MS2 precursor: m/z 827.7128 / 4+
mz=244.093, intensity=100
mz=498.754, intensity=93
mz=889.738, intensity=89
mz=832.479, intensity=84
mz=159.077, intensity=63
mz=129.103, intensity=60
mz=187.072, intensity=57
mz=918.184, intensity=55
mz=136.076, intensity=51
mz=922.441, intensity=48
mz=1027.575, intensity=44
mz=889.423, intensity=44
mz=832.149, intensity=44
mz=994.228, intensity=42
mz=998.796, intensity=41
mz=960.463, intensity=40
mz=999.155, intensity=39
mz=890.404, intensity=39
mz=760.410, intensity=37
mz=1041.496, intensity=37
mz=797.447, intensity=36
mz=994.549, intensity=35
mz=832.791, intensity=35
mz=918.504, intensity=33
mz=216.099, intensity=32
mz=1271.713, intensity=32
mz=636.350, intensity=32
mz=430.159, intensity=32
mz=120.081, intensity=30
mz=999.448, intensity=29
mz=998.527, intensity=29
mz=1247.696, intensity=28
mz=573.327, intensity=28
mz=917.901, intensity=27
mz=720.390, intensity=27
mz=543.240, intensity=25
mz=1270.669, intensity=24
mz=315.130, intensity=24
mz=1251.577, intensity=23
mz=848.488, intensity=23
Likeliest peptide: NTLDLSAVPLVKSLSHLPVIVDPSHATGDRR (0.60)
Neutral mass: 3306.822 Da
Peak annotations: 216.099 = b_2 | 498.754 = y_9++ | 760.410 = y_14++ | 832.149 = y_23+++ | 832.479 = y_23+++ isotope | 832.791 = b_24+++ | 1247.696 = y_23++

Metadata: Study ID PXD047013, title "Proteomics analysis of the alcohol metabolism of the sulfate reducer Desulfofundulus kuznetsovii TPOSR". Taxon: Desulfofundulus sp. TPOSR. The sample: strain: TPOSR (DSM 110707); genome: GCF_011393055.1; material: cells; treatment: lactate (20 mM) as electron donor; time: mid-exponential phase. Protease: trypsin. The peptide ions were fragmented by HCD; the mass spectrometer was Orbitrap Exploris 480.